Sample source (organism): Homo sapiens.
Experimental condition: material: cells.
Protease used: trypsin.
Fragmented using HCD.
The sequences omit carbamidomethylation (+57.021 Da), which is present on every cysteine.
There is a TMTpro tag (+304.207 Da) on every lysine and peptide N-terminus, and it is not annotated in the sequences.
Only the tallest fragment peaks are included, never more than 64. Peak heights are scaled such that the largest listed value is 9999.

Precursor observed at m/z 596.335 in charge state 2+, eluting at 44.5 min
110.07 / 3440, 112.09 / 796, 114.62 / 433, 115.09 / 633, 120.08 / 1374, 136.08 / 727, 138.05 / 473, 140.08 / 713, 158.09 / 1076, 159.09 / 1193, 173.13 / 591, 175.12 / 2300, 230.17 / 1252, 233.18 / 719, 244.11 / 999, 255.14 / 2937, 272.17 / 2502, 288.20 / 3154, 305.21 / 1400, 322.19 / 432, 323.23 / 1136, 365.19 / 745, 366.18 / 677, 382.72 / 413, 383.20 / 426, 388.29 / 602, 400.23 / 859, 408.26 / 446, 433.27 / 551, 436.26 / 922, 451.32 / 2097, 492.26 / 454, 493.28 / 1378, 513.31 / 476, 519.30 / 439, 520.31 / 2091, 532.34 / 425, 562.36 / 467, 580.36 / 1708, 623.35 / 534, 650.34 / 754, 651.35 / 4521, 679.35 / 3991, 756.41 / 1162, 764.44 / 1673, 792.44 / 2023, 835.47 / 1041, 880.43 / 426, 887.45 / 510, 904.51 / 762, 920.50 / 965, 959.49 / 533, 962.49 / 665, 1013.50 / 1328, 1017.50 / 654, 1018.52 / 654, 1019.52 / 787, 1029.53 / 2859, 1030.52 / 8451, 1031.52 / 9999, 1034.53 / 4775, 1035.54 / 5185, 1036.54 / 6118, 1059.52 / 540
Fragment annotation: b(3) at 679.35, y(2)-NH3 at 255.14, y(2) at 272.17, y(1) at 175.12, b(4) at 792.44, cleaved tag at 305.21, b(2) at 493.28, immonium W at 159.09, y(6) at 756.41, y(1)-NH3 at 158.09, b(5) at 920.50, b(1) at 436.26, y(3) at 400.23, immonium R-NH3 at 112.09, y(4) at 513.31, a(1) at 408.26, y(3)-NH3 at 383.20
Assignment: MGWIQPR (confident)
Modifications: only the fixed ones
Monoisotopic mass: 1190.6555 Da
Matched intensity: 24%
Backbone bonds with an ion: 6 of 6
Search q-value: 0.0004
Source protein: Ribosome biogenesis protein BOP1 (BOP1, Q14137)
Stretches of unproven order: none